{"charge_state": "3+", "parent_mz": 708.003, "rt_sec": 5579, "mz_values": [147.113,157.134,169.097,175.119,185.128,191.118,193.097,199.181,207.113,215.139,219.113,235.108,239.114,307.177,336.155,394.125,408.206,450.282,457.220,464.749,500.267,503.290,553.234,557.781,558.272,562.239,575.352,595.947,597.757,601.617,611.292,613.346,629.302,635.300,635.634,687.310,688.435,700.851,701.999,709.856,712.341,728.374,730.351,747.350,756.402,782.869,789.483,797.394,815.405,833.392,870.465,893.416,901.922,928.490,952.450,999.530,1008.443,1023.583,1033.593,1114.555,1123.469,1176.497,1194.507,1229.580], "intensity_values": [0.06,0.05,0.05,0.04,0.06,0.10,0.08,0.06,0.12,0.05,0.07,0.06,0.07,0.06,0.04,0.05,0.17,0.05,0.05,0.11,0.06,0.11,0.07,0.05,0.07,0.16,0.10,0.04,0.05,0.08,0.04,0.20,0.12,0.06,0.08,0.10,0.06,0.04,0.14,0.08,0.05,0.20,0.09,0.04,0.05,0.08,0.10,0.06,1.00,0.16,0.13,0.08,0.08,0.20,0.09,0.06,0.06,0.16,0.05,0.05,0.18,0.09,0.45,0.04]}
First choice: AFTHTATYDDAISDYFRK
Estimated confidence: 99%
Calculated mass: 2120.9803 Da | Intensity explained: 78% | Cleavages seen: 15 of 17 | Taxon: Drosophila melanogaster | Measured neutral mass: 2120.987 Da | Residues whose order the peaks leave open: A1-F2, F16-R17
Ion assignments: 147.113 y1 | 450.282 y3 | 613.346 y4 | 307.177 y4++ | 728.374 y5 | 815.405 y6 | 408.206 y6++ | 928.490 y7 | 464.749 y7++ | 999.530 y8 | 500.267 y8++ | 1114.555 y9 | 557.781 y9++ | 1229.580 y10 | 747.350 y12++ | 782.869 y13++ | 833.392 y14++ | 901.922 y15++ | 601.617 y15+++ | 952.450 y16++ | 635.300 y16+++ | 219.113 b2 | 457.220 b4 | 558.272 b5 | 629.302 b6 | 730.351 b7 | 893.416 b8 | 1008.443 b9 | 1123.469 b10 | 562.239 b10++ | 1194.507 b11 | 597.757 b11++ | 797.394 y6-H2O | 611.292 b6-H2O | 712.341 b7-H2O | 553.234 b10-H2O++ | 1176.497 b11-H2O | 191.118 a2 | 701.999 p-H2O+++ | 157.134 int(AI-CO) | 185.128 int(AI) | 239.114 int(TH) | 336.155 int(ATY) | 394.125 int(YDD) | 635.634 y16+++ iso1

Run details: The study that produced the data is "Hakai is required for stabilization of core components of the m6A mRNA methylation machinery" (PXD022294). Sampled organism(s): Drosophila melanogaster. Sample details: strain: S2R+; material: cells; silac mix: Hakai knockdown (heavy) vs lacZ control knockdown (light), forward. Digestion was done with trypsin. These are HCD spectra acquired on Q Exactive Plus.